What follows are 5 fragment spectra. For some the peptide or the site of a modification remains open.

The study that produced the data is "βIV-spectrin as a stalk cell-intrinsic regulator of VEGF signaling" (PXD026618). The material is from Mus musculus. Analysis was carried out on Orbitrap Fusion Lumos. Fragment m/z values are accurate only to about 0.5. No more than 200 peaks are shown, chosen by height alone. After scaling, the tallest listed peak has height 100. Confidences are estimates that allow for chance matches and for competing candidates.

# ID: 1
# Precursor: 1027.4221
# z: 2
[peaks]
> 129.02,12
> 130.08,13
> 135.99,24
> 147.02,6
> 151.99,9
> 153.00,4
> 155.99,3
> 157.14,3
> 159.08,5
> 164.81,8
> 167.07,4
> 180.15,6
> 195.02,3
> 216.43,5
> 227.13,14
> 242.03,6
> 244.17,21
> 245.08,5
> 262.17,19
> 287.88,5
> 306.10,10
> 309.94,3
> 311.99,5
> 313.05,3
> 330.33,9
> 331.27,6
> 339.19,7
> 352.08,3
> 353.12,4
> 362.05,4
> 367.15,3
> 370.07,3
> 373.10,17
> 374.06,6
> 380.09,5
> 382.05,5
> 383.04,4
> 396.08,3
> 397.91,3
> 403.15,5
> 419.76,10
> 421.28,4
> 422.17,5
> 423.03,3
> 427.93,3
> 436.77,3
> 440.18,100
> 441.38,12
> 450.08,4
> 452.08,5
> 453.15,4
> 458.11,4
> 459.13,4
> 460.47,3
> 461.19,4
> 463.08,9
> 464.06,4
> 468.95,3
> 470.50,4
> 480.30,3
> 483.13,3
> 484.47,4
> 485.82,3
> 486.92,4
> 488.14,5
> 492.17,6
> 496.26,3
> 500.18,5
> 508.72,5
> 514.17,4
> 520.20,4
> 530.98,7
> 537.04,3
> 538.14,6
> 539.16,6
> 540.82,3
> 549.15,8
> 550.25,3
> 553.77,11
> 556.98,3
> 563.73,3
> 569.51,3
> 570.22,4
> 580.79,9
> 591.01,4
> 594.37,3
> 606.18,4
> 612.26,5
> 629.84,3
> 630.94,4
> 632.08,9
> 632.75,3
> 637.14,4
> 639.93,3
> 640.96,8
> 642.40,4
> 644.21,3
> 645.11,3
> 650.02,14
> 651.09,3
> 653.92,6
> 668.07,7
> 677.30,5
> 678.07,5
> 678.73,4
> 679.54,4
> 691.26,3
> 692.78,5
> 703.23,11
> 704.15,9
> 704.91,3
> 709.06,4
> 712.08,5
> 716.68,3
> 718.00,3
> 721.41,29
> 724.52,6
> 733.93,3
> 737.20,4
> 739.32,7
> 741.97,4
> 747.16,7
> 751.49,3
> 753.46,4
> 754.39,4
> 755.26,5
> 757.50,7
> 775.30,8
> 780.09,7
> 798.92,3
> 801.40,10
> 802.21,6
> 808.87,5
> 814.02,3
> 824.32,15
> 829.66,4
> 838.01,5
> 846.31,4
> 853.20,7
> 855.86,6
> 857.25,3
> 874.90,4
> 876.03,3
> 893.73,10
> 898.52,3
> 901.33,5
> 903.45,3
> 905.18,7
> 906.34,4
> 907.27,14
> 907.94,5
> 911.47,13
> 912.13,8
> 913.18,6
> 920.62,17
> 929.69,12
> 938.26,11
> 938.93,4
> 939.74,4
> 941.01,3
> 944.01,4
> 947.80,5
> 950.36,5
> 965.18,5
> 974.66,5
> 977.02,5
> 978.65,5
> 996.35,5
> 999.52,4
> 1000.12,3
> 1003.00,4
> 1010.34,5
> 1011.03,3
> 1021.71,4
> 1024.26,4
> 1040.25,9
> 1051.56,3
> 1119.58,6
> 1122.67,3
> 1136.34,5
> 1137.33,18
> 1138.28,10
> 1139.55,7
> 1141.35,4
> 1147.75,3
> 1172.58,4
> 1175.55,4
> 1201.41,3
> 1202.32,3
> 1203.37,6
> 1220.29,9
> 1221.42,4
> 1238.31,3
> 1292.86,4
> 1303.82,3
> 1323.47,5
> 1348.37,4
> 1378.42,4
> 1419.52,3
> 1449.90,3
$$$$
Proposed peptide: SRLT[+79.9663]PTT[+79.9663]PESSSTGTEDK
Match confidence: fair
Competing matches: SRLT[+79.9663]PT[+79.9663]TPESSSTGTEDK (speculative); S[+79.9663]RLTPTT[+79.9663]PESSSTGTEDK (speculative)
Protein's organism: Mus musculus
Measured neutral mass: 2052.830 Da
Peaks accounted for (first sequence):
mz,ion
440.18,b4-H3PO4
244.17,b2
262.17,y2
1137.33,y11
373.10,y3-H2O
824.32,y8
227.13,b2-NH3
911.47,y9
130.08,y1-NH3
441.38,b4-H3PO4 13C
129.02,y1-H2O
1138.28,y11 13C
1040.25,y10
549.15,y5
339.19,b3-H2O
492.17,y4
538.14,b4
147.02,y1
996.35,b8-H2O
520.20,b4-H2O
550.25,y5 13C
1419.52,y13

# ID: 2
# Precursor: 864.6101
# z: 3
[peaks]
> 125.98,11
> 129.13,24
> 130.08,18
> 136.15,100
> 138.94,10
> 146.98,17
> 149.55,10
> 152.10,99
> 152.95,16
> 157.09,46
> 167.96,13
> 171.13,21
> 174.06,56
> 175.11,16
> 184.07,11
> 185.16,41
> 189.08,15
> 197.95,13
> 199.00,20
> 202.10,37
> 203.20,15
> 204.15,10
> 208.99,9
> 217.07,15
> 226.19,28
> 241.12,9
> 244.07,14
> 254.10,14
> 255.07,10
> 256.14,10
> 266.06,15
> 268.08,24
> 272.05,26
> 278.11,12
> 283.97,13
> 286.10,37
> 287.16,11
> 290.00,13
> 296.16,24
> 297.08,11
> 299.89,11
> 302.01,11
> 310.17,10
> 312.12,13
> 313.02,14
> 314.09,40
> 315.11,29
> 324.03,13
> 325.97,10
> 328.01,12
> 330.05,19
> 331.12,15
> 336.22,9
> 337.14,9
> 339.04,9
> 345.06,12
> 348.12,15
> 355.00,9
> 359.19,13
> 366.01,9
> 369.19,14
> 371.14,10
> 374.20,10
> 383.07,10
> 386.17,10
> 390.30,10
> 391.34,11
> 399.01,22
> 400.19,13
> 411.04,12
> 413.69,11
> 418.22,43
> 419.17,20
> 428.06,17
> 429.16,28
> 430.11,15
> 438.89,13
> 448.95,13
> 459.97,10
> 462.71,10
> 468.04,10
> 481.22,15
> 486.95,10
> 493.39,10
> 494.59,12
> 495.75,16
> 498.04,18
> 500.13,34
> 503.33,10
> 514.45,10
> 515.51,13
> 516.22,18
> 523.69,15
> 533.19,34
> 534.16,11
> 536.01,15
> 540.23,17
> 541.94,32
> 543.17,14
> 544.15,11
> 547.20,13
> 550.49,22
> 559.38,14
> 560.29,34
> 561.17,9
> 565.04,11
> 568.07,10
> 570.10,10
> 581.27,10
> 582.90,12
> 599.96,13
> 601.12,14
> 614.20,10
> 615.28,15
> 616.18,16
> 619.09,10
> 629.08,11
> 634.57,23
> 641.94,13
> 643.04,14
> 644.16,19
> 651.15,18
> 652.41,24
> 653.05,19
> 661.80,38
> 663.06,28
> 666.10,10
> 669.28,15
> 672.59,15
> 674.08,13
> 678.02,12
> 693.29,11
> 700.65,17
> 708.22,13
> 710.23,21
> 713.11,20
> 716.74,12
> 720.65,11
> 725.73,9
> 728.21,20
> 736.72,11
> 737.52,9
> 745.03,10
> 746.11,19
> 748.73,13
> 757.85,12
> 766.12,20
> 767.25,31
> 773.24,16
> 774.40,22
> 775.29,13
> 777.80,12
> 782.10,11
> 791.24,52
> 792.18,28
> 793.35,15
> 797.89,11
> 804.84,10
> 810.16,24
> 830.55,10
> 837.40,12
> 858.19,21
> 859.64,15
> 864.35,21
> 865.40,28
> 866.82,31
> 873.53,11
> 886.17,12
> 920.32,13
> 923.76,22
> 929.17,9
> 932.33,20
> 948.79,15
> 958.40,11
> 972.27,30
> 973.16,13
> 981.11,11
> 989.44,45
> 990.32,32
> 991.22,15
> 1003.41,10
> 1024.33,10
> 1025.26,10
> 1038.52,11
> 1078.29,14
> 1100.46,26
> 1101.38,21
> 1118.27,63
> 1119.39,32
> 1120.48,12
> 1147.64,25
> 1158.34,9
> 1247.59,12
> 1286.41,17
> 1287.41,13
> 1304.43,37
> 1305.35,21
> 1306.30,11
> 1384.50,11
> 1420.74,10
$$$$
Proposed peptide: NSESDMDS[+79.9663]EDGEES[+79.9663]EEEDRDK
Match confidence: tentative
Competing matches: NSES[+79.9663]DMDSEDGEES[+79.9663]EEEDRDK (speculative)
Protein's organism: Mus musculus
Measured neutral mass: 2590.808 Da
Peaks accounted for (first sequence):
mz,ion
174.06,a2
791.24,y6
989.44,y8-H3PO4
418.22,y3
314.09,b3-NH3
202.10,b2
533.19,b5 or y4
990.32,y8-H3PO4 13C
792.18,y6 13C
129.13,y1-H2O
920.32,y7
184.07,b2-H2O
929.17,b8-NH3

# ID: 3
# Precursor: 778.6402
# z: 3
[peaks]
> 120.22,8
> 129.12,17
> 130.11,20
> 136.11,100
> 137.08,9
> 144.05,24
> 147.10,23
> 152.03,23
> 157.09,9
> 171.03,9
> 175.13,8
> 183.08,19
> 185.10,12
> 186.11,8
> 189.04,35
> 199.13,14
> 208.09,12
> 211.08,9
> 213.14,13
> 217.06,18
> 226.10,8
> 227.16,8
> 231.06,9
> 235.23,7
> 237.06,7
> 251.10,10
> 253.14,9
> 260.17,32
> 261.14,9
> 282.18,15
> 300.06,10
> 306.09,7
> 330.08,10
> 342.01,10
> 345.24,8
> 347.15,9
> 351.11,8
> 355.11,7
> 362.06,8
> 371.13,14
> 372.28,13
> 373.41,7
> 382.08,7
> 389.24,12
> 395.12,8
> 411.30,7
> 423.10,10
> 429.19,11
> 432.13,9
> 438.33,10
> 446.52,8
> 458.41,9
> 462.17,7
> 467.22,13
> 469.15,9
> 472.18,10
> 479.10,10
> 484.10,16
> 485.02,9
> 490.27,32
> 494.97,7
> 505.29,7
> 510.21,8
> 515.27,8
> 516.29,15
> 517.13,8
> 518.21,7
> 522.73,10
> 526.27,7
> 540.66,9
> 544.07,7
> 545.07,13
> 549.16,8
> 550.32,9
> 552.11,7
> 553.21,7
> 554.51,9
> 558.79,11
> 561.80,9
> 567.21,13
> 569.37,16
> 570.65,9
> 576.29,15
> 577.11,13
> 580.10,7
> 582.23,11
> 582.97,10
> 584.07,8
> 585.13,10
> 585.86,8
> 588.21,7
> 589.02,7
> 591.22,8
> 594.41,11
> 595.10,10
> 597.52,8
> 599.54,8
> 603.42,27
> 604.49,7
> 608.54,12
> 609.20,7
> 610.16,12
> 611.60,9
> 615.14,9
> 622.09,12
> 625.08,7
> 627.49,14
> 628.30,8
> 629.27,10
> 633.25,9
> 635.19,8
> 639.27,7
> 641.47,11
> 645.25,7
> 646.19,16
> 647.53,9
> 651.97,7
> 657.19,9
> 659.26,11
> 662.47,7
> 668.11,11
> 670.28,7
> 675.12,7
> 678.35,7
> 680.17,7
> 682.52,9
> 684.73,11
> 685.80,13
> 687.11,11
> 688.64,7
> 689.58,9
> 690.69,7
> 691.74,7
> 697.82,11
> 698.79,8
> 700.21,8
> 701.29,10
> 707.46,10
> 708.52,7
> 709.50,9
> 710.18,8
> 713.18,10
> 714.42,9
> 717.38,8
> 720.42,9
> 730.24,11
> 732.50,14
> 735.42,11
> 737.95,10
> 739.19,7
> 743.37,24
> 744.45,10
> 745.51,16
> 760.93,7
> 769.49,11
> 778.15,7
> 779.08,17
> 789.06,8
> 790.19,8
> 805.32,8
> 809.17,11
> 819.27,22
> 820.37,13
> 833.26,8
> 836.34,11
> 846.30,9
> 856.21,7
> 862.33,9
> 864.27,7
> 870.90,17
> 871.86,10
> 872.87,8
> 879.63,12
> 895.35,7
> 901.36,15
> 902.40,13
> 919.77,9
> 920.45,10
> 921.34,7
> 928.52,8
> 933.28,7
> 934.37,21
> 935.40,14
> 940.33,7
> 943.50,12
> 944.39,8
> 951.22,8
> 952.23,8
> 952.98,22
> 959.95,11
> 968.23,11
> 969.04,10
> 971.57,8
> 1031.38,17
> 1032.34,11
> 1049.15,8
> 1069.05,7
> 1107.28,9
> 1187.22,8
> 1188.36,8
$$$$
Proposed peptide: DTYSDRSGS[+79.9663]SS[+79.9663]PDSEITELK
Match confidence: speculative
Competing matches: DTYSDRS[+79.9663]GSSS[+79.9663]PDSEITELK (speculative); DTYSDRSGSS[+79.9663]S[+79.9663]PDSEITELK (speculative); DTYSDRSGS[+79.9663]S[+79.9663]SPDSEITELK (speculative)
Measured neutral mass: 2332.899 Da
Peaks accounted for (first sequence):
mz,ion
136.11,Imm-Y
189.04,a2
490.27,y4
260.17,y2
603.42,y5 or b11-H3PO4++
147.10,y1
934.37,y8 or y16++
130.11,y1-NH3
217.06,b2
129.12,y1-H2O
467.22,b4
389.24,y3
582.23,b5

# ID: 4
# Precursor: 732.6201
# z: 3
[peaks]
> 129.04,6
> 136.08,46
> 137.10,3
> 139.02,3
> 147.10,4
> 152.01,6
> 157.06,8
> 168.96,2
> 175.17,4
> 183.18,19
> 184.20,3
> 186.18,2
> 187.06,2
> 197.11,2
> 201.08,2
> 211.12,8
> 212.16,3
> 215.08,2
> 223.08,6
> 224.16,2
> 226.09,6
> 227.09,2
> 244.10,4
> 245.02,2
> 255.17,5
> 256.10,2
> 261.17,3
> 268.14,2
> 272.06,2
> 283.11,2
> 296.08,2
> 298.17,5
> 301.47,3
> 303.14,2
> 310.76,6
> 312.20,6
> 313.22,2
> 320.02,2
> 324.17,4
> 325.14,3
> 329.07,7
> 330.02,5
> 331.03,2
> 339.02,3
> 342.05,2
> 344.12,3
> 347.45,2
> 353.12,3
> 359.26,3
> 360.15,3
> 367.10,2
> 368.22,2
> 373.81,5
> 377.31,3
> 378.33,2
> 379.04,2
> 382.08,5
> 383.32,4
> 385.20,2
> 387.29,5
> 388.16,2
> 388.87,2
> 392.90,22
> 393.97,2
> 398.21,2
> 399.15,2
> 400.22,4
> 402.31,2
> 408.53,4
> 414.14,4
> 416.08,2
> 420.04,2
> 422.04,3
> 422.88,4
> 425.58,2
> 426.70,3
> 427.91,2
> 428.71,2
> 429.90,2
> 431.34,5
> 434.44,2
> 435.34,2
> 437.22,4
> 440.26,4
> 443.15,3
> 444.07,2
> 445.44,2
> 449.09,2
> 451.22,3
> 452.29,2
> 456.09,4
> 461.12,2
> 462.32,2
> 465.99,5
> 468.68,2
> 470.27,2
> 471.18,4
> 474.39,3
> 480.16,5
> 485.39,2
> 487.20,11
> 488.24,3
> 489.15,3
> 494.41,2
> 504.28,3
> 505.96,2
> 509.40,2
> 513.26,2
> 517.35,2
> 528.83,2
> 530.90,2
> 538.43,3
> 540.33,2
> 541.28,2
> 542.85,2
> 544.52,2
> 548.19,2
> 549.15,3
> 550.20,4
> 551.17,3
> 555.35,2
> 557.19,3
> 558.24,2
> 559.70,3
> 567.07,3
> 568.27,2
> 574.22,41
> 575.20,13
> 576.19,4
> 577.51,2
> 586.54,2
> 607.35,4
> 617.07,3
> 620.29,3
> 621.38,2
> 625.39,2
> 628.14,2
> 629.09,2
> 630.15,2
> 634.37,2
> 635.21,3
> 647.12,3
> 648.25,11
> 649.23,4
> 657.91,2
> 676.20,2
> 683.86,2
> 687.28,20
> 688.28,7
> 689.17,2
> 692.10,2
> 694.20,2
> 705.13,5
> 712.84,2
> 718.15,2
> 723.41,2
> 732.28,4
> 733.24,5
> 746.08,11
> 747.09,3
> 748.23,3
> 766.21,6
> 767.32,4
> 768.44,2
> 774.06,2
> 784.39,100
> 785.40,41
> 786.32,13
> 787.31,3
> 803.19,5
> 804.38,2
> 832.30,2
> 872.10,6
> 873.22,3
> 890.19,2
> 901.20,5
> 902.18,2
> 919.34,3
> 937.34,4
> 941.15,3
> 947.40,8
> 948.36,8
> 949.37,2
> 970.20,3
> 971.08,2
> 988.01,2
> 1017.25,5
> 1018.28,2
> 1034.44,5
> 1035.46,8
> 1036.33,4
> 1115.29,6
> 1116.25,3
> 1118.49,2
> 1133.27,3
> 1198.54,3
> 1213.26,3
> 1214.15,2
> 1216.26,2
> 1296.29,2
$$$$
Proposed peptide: SRS[+79.9663]S[+79.9663]S[+79.9663]VGSSSSYPISSAGPR
Match confidence: tentative
Competing matches: S[+79.9663]RS[+79.9663]SS[+79.9663]VGSSSSYPISSAGPR (speculative); S[+79.9663]RSS[+79.9663]S[+79.9663]VGSSSSYPISSAGPR (speculative); S[+79.9663]RS[+79.9663]S[+79.9663]SVGSSSSYPISSAGPR (speculative)
Protein's organism: Mus musculus
Measured neutral mass: 2194.838 Da
Peaks accounted for (first sequence):
mz,ion
784.39,y8
136.08,Imm-Y
785.40,y8 13C
574.22,y6
392.90,y8++
687.28,y7
575.20,y6 13C
487.20,y5
746.08,b6-H3PO4 or b13-H2O++
648.25,y13++
947.40,y9
688.28,y7 13C
329.07,y3
1034.44,y10
901.20,b7
400.22,y4
647.12,b5-H3PO4
488.24,y5 13C
902.18,b7 13C

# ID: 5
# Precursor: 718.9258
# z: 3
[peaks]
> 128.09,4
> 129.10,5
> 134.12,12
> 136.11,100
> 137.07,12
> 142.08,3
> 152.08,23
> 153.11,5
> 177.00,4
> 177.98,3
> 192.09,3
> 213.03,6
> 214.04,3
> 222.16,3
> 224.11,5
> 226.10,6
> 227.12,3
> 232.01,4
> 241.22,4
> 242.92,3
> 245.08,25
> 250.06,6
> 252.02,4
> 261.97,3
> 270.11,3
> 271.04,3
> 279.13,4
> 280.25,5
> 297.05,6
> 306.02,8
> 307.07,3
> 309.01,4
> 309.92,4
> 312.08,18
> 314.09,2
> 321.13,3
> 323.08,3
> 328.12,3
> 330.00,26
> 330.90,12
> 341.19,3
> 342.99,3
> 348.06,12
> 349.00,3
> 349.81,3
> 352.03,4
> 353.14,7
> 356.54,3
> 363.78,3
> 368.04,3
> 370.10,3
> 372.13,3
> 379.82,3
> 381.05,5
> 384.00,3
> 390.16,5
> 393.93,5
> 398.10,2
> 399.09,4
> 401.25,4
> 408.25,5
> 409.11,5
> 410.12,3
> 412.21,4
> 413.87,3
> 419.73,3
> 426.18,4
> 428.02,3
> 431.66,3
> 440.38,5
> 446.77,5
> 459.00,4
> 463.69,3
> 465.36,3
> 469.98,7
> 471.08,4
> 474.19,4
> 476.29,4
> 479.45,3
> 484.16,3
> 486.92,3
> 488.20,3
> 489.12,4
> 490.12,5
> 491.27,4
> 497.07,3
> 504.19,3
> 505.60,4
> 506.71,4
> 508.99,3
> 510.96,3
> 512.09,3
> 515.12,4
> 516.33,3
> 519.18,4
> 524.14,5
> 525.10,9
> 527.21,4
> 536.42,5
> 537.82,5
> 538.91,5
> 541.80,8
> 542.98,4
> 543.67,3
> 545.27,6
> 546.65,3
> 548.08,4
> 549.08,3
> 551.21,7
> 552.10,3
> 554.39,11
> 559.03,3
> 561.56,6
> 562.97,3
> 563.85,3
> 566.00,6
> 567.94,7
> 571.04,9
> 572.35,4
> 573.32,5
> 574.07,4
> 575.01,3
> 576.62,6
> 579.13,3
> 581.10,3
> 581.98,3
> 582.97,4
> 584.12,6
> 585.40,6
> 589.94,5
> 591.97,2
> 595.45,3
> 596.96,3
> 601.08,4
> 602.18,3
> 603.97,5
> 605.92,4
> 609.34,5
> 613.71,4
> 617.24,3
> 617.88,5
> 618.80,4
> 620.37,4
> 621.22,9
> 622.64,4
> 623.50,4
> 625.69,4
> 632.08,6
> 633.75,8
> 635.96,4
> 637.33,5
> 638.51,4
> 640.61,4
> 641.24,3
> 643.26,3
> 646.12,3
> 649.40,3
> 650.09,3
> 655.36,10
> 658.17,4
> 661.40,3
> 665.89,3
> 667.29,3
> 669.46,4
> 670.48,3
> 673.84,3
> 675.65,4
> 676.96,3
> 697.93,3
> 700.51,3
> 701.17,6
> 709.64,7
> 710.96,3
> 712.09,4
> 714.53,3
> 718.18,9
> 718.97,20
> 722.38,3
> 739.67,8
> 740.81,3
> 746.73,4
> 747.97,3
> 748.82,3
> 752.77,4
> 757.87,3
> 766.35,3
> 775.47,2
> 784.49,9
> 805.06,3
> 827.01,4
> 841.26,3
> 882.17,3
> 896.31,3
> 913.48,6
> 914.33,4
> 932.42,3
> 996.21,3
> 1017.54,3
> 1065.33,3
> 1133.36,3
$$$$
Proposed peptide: KPAQETEETSS[+79.9663]QES[+79.9663]AEED
Match confidence: tentative
Competing matches: KPAQETEETS[+79.9663]SQES[+79.9663]AEED (speculative); KPAQETEET[+79.9663]SSQES[+79.9663]AEED (speculative); KPAQETEETS[+79.9663]S[+79.9663]QESAEED (speculative)
Protein's organism: Mus musculus
Measured neutral mass: 2153.756 Da
Peaks accounted for (first sequence):
mz,ion
245.08,y2-H2O
134.12,y1
554.39,b5
655.36,b6
784.49,b7
913.48,b8
914.33,b8 13C